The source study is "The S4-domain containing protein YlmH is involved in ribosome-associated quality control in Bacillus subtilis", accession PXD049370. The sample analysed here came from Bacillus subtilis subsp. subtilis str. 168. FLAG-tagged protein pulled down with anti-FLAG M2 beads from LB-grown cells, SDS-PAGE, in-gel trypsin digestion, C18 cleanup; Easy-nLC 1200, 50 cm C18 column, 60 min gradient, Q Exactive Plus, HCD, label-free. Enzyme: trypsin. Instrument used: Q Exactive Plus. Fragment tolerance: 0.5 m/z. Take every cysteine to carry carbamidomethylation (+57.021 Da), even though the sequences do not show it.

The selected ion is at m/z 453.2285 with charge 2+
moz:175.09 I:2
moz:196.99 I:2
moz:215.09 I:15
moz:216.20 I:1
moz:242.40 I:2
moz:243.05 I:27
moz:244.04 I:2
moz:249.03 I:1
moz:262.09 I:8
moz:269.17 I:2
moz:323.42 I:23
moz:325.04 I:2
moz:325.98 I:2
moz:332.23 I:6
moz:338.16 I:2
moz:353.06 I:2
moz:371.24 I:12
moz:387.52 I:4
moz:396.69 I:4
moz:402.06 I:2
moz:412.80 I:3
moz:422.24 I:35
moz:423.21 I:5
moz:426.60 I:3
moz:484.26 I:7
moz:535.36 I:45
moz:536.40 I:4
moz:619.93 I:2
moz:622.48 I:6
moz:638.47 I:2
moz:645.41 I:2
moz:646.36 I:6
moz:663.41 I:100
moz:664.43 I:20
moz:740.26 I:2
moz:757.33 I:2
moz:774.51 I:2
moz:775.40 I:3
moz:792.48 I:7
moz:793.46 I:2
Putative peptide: IEQICSR, probability 0.99
Molecular formula: C36H64N12O13S
Theoretical neutral mass: 904.4437 Da
Precursor mass error: -1.3 ppm
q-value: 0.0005
Protein: Isopentenyl-diphosphate delta-isomerase (fni, P50740)
Residues: 170-176
Taxon: Bacillus subtilis
Observed mass: 904.442 Da
Residues the ladder does not order: none
Explained peaks:
moz:175.09 I:2 annotation:y1+
moz:196.99 I:2 annotation:unassigned
moz:215.09 I:15 annotation:a2+
moz:216.20 I:1 annotation:unassigned
moz:242.40 I:2 annotation:unassigned
moz:243.05 I:27 annotation:b2+
moz:244.04 I:2 annotation:unassigned
moz:249.03 I:1 annotation:unassigned
moz:262.09 I:8 annotation:y2+
moz:269.17 I:2 annotation:unassigned
moz:323.42 I:23 annotation:y5-H2O++
moz:325.04 I:2 annotation:unassigned
moz:325.98 I:2 annotation:unassigned
moz:332.23 I:6 annotation:y5++
moz:338.16 I:2 annotation:unassigned
moz:353.06 I:2 annotation:unassigned
moz:371.24 I:12 annotation:b3+
moz:387.52 I:4 annotation:unassigned
moz:396.69 I:4 annotation:y6++
moz:402.06 I:2 annotation:unassigned
moz:412.80 I:3 annotation:unassigned
moz:422.24 I:35 annotation:y3+
moz:423.21 I:5 annotation:y3+ iso1
moz:426.60 I:3 annotation:unassigned
moz:484.26 I:7 annotation:b4+
moz:535.36 I:45 annotation:y4+
moz:536.40 I:4 annotation:y4+ iso1
moz:619.93 I:2 annotation:unassigned
moz:622.48 I:6 annotation:unassigned
moz:638.47 I:2 annotation:unassigned
moz:645.41 I:2 annotation:unassigned
moz:646.36 I:6 annotation:y5-NH3+
moz:663.41 I:100 annotation:y5+
moz:664.43 I:20 annotation:y5+ iso1
moz:740.26 I:2 annotation:unassigned
moz:757.33 I:2 annotation:unassigned
moz:774.51 I:2 annotation:unassigned
moz:775.40 I:3 annotation:y6-NH3+
moz:792.48 I:7 annotation:y6+
moz:793.46 I:2 annotation:y6+ iso1